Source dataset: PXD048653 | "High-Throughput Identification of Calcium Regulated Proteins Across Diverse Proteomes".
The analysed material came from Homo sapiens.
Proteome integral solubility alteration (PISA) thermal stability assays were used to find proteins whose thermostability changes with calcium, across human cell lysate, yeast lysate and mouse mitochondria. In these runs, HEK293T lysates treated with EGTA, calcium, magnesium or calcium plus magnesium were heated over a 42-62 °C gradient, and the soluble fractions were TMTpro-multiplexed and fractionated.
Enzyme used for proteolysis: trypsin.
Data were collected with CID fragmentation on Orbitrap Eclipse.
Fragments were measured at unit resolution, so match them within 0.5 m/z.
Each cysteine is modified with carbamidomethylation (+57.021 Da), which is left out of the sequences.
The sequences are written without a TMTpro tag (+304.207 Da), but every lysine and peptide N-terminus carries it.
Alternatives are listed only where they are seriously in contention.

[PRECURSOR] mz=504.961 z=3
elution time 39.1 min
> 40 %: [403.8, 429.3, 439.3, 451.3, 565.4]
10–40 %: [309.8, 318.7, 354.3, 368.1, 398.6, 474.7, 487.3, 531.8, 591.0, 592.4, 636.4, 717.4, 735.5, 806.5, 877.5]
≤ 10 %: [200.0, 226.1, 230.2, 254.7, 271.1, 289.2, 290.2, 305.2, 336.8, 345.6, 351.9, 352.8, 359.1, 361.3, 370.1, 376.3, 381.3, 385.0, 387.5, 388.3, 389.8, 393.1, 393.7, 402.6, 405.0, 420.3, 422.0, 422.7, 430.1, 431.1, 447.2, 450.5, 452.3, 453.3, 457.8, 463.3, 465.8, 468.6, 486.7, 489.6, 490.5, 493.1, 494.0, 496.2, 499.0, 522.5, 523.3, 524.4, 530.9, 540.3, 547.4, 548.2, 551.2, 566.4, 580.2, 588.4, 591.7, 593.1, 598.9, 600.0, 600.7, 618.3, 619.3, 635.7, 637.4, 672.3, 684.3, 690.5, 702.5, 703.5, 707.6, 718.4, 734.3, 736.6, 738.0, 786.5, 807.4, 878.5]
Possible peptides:
1. AIVECAGGK (99%)
Intensity explained: 44%
From protein: PAX-interacting protein 1 (PAXIP1, Q6ZW49)
Observed mass: 1511.861 Da
What each peak is:
- 451.3: y1
- 565.4: y3
- 636.4: y4
- 318.7: y4^2
- 398.6: y5^2
- 463.3: y6^2
- 588.4: b3
- 717.4: b4
- 877.5: b5
- 439.3: b5^2
- 474.7: b6^2
- 531.8: b8^2
- 452.3: y1 13C
- 566.4: y3 13C
- 637.4: y4 13C
- 718.4: b4 13C
- 878.5: b5 13C